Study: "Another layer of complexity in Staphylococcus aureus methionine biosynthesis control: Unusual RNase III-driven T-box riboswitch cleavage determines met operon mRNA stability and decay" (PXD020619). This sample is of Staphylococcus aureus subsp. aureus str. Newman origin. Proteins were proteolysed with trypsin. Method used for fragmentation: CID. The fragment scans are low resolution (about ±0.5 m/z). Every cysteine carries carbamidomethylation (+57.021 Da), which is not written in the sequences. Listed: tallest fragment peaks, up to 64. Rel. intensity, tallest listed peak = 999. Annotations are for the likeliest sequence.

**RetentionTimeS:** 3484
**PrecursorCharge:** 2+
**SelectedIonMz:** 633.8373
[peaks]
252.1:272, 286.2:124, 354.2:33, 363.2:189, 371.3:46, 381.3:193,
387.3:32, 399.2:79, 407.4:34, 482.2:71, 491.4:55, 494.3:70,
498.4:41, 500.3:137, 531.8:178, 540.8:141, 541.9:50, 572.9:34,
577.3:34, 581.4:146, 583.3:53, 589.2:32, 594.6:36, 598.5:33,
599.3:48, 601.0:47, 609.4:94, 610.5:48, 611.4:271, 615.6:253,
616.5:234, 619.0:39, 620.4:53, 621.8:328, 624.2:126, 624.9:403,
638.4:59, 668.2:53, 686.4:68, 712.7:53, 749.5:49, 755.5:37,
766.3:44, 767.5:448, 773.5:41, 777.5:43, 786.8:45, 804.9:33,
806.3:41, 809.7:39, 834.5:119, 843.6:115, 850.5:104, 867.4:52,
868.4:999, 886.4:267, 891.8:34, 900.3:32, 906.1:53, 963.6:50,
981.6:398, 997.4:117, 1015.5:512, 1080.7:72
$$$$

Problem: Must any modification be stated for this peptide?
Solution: Yes, it is modified: a heavy SILAC label on K12.

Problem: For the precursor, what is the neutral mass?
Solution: 1265.660 Da, which is the difference m/z − 1.00728 multiplied by 2.

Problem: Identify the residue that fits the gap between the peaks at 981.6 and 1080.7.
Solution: A gap of 99.1 fits valine (V), residue mass 99.1.

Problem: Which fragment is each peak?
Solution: y(2) at 252.1, b(3) at 286.2, y(3)-H2O at 363.2, a(4) at 371.3, y(3) or b(4)-H2O at 381.3, b(4) at 399.2, y(9)++ at 491.4, y(4) at 494.3, b(5) at 500.3, y(10)-H2O++ at 531.8, y(10)++ at 540.8, y(5) at 581.4, b(6)-H2O at 611.4, y(6)-H2O at 620.4, parent-H2O++ at 624.9, y(6) at 638.4, b(7) at 686.4, y(7)-H2O at 749.5, y(7) at 767.5, b(8) at 773.5, y(8)-H2O at 850.5, y(8) at 868.4, b(9) at 886.4, y(9)-H2O at 963.6, y(9) at 981.6, b(10)-H2O at 997.4, b(10) at 1015.5, y(10) at 1080.7

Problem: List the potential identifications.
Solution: GEVLTEGSIEPK(+8)
Confidence: 99%

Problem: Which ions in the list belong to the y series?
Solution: y2, y4, y5, y6, y7, y8, y9 and y10.

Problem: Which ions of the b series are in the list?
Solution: b3, b4, b5, b7, b8, b9 and b10.

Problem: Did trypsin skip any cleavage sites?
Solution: Missed cleavages: none.

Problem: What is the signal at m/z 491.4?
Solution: For m/z 491.4, the assignment is y(9)++: the last 9 residues (LTEGSIEPK), charge 2+.